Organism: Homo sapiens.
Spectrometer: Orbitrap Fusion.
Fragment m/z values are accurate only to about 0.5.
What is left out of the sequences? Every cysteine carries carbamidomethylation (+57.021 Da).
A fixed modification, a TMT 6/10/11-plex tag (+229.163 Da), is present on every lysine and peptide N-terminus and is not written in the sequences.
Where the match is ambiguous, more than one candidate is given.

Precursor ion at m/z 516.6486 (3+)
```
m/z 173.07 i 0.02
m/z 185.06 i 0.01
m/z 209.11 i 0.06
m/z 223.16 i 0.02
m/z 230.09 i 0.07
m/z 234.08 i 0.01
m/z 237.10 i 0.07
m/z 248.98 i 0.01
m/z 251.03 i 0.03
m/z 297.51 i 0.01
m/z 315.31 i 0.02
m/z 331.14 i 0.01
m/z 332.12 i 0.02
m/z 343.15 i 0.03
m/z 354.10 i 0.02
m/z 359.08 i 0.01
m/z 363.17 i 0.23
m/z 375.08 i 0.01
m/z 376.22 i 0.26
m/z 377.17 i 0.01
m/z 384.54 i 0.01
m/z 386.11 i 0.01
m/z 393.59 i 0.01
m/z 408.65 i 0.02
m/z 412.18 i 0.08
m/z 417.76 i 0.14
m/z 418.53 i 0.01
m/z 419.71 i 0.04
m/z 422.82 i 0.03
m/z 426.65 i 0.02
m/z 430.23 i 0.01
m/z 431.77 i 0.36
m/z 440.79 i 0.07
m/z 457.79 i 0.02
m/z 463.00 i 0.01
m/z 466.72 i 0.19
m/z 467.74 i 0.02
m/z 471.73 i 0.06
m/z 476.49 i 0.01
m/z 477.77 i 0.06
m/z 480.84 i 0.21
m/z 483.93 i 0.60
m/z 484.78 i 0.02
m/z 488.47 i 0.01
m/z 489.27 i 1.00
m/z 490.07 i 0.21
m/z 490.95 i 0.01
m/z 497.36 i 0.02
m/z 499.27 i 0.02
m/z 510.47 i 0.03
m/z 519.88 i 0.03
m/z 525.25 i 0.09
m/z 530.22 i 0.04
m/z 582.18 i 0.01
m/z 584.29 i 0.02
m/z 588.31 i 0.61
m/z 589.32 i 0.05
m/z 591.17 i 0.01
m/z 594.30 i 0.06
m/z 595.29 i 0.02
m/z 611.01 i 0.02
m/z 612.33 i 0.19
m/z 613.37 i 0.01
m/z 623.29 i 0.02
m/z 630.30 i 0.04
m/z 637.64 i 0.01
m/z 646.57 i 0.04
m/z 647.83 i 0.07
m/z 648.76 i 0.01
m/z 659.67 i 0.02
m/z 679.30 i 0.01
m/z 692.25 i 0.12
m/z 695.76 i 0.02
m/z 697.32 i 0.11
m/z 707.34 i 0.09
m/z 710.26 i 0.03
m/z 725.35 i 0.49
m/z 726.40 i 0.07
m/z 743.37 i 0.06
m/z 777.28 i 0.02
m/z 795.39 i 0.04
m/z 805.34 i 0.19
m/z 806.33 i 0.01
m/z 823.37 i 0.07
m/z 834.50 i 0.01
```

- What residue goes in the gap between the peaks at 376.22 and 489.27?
  Here the gap is 113.05, a match for leucine or isoleucine (L/I) with its residue mass of 113.08.

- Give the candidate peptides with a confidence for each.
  {"IS(ph)LSLHVLK": "99%"}

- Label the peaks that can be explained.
  376.22 (y1) | 489.27 (y2) | 588.31 (y3) | 419.71 (y5^2+) | 519.88 (y7^2+) | 343.15 (b1) | 710.26 (b4) | 823.37 (b5) | 480.84 (b6^2+) | 530.22 (b7^2+) | 594.30 (y8-H2O^2+) | 525.25 (b3-H3PO4) | 612.33 (b4-H3PO4) | 692.25 (b4-H2O) | 805.34 (b5-H2O) | 431.77 (b6-H3PO4^2+) | 363.17 (y4^2+ or b5-H3PO4^2+) | 725.35 (y4 or b5-H3PO4) | 483.93 (prec-H3PO4^3+) | 377.17 (y1 iso1) | 589.32 (y3 iso1) | 613.37 (b4-H3PO4 iso1) | 806.33 (b5-H2O iso1)

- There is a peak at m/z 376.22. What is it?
  That peak, m/z 376.22, is y1: the last residue (K), charge 1+.

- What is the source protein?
  Solute carrier organic anion transporter family member 1B3 (SLCO1B3, Q9NPD5), residues 292 to 300.

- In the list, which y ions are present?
  y1, y2, y3, y5 and y7.